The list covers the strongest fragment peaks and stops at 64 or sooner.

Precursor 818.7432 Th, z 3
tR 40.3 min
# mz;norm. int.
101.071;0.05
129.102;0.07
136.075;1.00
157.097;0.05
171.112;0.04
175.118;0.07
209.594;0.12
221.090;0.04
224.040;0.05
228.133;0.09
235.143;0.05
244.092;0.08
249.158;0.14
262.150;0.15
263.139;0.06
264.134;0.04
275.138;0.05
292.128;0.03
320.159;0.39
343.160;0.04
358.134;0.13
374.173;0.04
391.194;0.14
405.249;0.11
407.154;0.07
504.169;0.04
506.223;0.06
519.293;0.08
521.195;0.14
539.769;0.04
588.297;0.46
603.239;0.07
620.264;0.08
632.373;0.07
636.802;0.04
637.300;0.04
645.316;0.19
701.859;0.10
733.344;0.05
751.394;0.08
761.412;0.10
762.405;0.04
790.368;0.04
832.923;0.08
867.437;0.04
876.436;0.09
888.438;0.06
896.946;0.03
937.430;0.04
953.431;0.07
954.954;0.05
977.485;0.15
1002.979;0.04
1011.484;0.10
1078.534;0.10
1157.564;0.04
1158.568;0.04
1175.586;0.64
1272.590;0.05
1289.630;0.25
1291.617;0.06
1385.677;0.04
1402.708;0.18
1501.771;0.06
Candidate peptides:
* VGYINDQYVLNPTTDELKESR	99%
Modifications: none; Mass error: +0.1 ppm; Explained intensity: 86%; Backbone bonds with an ion: 18 of 20; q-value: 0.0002; Measured neutral mass: 2453.208 Da; Residues the ladder does not order: V1-G2, N5-D6
Labelled peaks: imm. Q at 101.07, a2 at 129.10, imm. Y at 136.08, b2 at 157.10, y1 at 175.12, GY internal at 221.09, IN internal at 228.13, YV-CO internal at 235.14, DQ internal at 244.09, y2 at 262.15, YV internal at 263.14, QY-CO internal at 264.13, QY internal at 292.13, b3 at 320.16, IND internal at 343.16, NDQ internal at 358.13, y3 at 391.19, DQY internal at 407.15, YIND internal at 506.22, y4 at 519.29, NDQY internal at 521.20, y9(2+) at 539.77, y10(2+) at 588.30, y5 at 632.37, y11-NH3(2+) at 636.80, y11-NH3(2+) isotope at 637.30, y11(2+) at 645.32, y12(2+) at 701.86, y13(2+) at 751.39, y6 at 761.41, b7 at 790.37, y14(2+) at 832.92, y7 at 876.44, y15-NH3(2+) at 888.44, y15(2+) at 896.95, b8 at 953.43, y8 at 977.49, y17-NH3(2+) at 1002.98, y17(2+) at 1011.48, y9 at 1078.53, y10-H2O at 1157.56, y10-NH3 at 1158.57, y10 at 1175.59, y11-NH3 at 1272.59, y11 at 1289.63, y12-NH3 at 1385.68, y12 at 1402.71, y13 at 1501.77

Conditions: The peptides result from digestion with trypsin. Acquired on Q Exactive HF.